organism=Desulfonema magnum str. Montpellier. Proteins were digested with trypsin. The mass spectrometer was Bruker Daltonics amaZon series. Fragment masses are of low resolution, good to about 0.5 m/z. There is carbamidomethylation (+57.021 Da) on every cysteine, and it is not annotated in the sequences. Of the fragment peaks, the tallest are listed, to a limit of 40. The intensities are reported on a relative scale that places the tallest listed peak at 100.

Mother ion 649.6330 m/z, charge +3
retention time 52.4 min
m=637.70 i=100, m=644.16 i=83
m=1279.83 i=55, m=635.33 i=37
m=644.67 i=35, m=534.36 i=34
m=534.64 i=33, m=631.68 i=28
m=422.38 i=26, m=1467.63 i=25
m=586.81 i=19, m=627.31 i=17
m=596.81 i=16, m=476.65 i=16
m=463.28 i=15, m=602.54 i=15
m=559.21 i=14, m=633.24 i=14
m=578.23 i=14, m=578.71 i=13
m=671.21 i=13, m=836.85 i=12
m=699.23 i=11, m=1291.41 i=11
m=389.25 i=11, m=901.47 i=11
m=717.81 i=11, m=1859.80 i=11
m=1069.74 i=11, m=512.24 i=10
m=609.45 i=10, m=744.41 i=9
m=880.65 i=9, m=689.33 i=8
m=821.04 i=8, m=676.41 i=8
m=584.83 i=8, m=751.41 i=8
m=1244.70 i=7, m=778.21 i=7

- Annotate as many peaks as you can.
  463.28 y(4)+ | 534.36 y(5)+ | 534.64 b(10)++ | 559.21 y(11)++ | 578.23 b(11)++ | 586.81 y(17)-H2O+++ | 602.54 y(12)++ | 635.33 y(6)+ | 637.70 y(13)++ | 689.33 y(7)-NH3+ | 744.41 b(7)+ | 751.41 y(15)++ | 778.21 b(16)-NH3++ | 836.85 b(17)++ | 880.65 y(9)+ | 1467.63 b(15)-NH3+

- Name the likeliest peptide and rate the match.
  NGNCNLASHVSSATASTQK - 0.99

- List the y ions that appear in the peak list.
  y4, y5, y6, y9, y11, y12, y13 and y15.

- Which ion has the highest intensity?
  You are looking at y(13)++ at m/z 637.70, which corresponds to the last 13 residues (ASHVSSATASTQK), charge 2+.

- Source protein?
  Uncharacterized protein (dnm_019640, A0A975GLM9), residues 61 to 79.

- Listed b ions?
  b7, b10, b11 and b17.